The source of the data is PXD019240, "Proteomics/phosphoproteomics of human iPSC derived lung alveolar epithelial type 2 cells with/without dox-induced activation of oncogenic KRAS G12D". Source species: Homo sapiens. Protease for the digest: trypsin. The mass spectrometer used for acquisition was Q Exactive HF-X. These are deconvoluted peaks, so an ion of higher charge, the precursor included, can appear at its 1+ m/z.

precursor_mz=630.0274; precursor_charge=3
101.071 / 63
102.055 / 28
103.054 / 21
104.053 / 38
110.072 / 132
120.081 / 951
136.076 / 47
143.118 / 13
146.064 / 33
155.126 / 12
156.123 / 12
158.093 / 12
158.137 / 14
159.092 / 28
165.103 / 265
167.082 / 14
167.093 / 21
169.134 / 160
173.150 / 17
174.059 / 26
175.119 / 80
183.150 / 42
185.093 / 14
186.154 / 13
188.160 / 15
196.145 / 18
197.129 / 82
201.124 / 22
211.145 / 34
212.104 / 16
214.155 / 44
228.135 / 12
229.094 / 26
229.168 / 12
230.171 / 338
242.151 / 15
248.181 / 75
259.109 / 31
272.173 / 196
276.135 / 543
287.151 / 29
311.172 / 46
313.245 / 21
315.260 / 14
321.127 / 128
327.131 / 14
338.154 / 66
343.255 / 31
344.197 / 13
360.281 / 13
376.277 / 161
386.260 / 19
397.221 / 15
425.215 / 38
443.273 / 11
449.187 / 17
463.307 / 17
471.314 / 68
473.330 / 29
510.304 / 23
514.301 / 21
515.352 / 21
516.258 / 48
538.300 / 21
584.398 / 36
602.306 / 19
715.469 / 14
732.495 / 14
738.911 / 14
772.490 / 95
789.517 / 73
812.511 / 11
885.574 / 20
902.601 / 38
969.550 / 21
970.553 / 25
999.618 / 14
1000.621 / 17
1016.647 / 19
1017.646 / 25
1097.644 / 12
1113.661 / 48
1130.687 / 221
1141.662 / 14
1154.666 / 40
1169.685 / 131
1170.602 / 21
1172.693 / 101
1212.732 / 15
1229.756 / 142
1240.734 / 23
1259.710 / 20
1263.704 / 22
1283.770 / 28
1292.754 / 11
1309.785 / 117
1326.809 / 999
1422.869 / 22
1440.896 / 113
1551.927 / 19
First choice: (ac)-MFQLPVNNLGSLRK(tmt)
How sure: confident, 99%
Lower-ranked matches: none in contention
PTMs: acetylation on the N-terminus and a TMT 6/10/11-plex tag on K14; Mass error: +0.0 ppm; Share of listed intensity explained: 68%; Bonds covered: 11 of 13; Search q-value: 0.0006; Source protein: Activity-dependent neuroprotector homeobox protein (ADNP, Q9H2P0); Protein positions: 1-14; Residues the ladder does not order: S11-R13
What each peak is:
* 101.07 = Imm-Q
* 104.05 = Imm-M
* 120.08 = Imm-F
* 146.06 = a1+
* 169.13 = PV-CO internal
* 174.06 = b1+
* 183.15 = LP-CO internal
* 197.13 = PV internal
* 201.12 = SL internal
* 211.15 = LP internal
* 214.16 = QL-CO internal
* 228.14 = NL internal
* 229.09 = NN internal
* 230.17 = tag ion
* 242.15 = QL internal
* 276.14 = FQ internal
* 311.17 = PVN internal
* 321.13 = b2+
* 376.28 = y1+
* 386.26 = y5-H2O++
* 425.22 = PVNN internal
* 449.19 = b3+
* 515.35 = y2-NH3+
* 538.30 = PVNNL internal
* 715.47 = y4-NH3+
* 732.50 = y4+
* 772.49 = y5-NH3+
* 789.52 = y5+
* 885.57 = y6-NH3+
* 902.60 = y6+
* 999.62 = y7-NH3+
* 1000.62 = y7-NH3+ isotope
* 1016.65 = y7+
* 1113.66 = y8-NH3+
* 1130.69 = y8+
* 1212.73 = y9-NH3+
* 1229.76 = y9+
* 1309.79 = y10-NH3+
* 1326.81 = y10+
* 1422.87 = y11-NH3+